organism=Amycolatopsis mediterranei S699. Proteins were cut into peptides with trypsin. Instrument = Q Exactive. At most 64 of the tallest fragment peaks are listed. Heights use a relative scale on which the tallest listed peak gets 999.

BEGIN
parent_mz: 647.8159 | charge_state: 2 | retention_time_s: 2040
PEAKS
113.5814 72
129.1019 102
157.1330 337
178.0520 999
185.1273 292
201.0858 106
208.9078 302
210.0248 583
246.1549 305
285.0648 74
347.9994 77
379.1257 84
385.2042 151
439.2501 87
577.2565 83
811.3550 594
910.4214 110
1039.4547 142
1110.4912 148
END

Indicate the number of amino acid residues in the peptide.
A total of 12 residues.

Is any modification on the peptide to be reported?
No, nothing to report.

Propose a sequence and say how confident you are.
{"ALAEVYASEDAR": "99%"}

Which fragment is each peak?
y2 +AR at 246.1549; y5 +SED at 577.2565; y7 +YA at 811.3550; y8 +V at 910.4214; y9 +E at 1039.4547; y10 +A at 1110.4912; b2 +AL at 185.1273; b4 +AE at 385.2042; a2 at 157.1330; internal AE at 201.0858

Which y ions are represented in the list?
y2, y5, y7, y8, y9 and y10.